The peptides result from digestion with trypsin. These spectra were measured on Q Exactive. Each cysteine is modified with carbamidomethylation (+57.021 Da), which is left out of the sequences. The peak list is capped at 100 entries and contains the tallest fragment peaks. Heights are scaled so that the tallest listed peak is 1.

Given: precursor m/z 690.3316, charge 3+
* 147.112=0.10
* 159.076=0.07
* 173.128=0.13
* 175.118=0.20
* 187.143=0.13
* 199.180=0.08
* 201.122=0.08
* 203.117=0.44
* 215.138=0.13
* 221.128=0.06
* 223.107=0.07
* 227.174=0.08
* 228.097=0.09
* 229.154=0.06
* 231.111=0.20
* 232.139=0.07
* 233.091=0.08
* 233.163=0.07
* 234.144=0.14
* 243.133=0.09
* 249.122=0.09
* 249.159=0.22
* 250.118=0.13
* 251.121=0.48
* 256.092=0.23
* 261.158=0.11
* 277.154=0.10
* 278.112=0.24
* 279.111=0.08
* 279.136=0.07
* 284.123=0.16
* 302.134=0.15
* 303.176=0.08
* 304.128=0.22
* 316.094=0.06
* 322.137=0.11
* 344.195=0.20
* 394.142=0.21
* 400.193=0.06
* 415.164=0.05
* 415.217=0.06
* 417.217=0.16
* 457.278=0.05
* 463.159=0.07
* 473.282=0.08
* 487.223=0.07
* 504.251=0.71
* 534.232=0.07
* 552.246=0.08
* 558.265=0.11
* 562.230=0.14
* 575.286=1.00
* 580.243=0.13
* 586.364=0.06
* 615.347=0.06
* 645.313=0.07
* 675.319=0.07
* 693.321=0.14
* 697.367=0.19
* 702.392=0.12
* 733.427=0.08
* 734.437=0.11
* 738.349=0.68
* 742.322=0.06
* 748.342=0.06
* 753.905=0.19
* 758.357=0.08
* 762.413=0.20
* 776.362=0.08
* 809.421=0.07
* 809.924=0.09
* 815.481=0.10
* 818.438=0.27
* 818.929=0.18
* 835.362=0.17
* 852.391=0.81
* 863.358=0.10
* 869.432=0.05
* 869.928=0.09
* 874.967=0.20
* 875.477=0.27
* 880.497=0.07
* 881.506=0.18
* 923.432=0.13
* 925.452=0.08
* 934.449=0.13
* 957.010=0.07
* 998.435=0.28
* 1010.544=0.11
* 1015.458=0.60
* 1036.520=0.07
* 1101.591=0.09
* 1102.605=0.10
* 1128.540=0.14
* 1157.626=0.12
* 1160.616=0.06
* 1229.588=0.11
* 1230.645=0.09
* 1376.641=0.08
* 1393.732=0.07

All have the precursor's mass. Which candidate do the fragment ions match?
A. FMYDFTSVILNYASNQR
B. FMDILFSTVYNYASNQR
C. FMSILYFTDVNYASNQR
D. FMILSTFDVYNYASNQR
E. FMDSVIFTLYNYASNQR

Final answer: E, FMDSVIFTLYNYASNQR. The b and y ions that match come to 8 for A, 10 for B, 8 for C, 10 for D and 15 for E.

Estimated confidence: very high
Annotated peaks:
y1 175.118
y2 303.176
y3 417.217
y4 504.251
y5 575.286
y6 738.349
y7 852.391
y8 1015.458
y9 1128.540
y10 1229.588
y11 1376.641
b2 279.111
b3 394.142
b5 580.243
b6 693.321
y3-NH3 400.193
y4-NH3 487.223
y5-NH3 558.265
y5-H2O 2+ 279.136
y7-NH3 835.362
y8-NH3 998.435
b4-H2O 463.159
b5-H2O 562.230
b6-H2O 675.319
b8-H2O 923.432
b9-H2O 1036.520
a2 251.121
a5 552.246
internal-AS 159.076
internal-TL-CO 187.143
internal-TL 215.138
internal-FT-CO 221.128
internal-FT-H2O 231.111
internal-IF-CO 233.163
internal-FT 249.122
internal-LY-CO 249.159
internal-YN-CO 250.118
internal-IF 261.158
internal-LY 277.154
internal-YN 278.112
internal-DSV-H2O 284.123
internal-DSV 302.134
internal-YAS-H2O 304.128
internal-YAS 322.137
internal-DSVI 415.217